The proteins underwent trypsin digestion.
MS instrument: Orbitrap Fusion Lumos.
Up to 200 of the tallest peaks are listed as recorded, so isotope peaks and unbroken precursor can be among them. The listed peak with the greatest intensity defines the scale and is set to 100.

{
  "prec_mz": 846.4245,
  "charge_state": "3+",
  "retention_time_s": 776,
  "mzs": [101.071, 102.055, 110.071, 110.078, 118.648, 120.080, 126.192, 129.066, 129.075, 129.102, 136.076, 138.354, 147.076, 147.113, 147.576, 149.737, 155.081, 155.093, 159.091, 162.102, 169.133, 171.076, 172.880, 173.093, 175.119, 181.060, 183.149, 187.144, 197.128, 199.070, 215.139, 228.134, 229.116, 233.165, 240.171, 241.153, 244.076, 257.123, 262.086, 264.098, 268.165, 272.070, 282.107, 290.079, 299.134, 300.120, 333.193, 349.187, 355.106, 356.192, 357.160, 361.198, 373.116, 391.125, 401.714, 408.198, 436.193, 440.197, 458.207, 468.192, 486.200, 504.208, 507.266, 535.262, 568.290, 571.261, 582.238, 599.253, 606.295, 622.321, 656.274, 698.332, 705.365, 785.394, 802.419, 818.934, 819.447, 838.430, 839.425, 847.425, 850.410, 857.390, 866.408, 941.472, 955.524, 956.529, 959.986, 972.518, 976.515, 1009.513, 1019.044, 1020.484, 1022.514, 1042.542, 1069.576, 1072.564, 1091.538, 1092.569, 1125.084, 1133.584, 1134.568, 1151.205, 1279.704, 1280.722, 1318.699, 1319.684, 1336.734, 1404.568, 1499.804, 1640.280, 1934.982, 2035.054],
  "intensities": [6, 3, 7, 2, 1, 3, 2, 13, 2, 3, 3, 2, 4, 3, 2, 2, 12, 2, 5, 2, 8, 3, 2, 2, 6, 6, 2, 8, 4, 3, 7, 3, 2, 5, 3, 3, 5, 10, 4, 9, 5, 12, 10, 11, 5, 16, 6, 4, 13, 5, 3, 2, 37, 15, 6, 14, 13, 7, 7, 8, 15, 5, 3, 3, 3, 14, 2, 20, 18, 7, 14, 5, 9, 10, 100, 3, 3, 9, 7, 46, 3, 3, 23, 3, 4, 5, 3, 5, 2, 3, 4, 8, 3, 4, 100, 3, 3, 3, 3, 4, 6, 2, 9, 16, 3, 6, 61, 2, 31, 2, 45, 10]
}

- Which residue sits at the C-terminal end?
  Arginine, written R.

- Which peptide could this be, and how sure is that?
  EC[Carbamidomethyl]TIVPSNHYGPIPGIPVGSTWR
P(correct): 0.99
Alternative assignments: none close

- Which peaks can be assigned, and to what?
    102.055 a1
  110.071 imm(H)
  136.076 imm(Y)
  155.081 internal-GP
  159.091 imm(W)
  169.133 internal-VP-CO
  175.119 y1
  187.144 internal-TI-CO
  197.128 internal-VP
  215.139 internal-TI
  262.086 a2
  268.165 internal-GPI
  272.070 b2-H2O
  290.079 b2
  299.134 internal-PSN
  361.198 y2
  373.116 b3-H2O
  391.125 b3
  401.714 y7(2+)
  436.193 internal-PSNH
  486.200 b4-H2O
  504.208 b4
  599.253 internal-PSNHY
  606.295 y5
  656.274 internal-PSNHYG
  705.365 y6
  785.394 y7-NH3
  802.419 y7
  818.934 y15(2+)
  972.518 y9
  1069.576 y10
  1279.704 y12
  1318.699 y13-H2O
  1319.684 y13-NH3
  1336.734 y13
  1499.804 y14
  1934.982 y18

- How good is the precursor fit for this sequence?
  Taking 846.4250 as the calculated m/z, the error equals -0.6 ppm.

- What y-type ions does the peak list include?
  y1, y2, y5, y6, y7, y9, y10, y12, y13, y14, y15 and y18.

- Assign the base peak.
  The ion y10 gives the peak at m/z 1069.576; it corresponds to the last 10 residues (PGIPVGSTWR), charge 1+.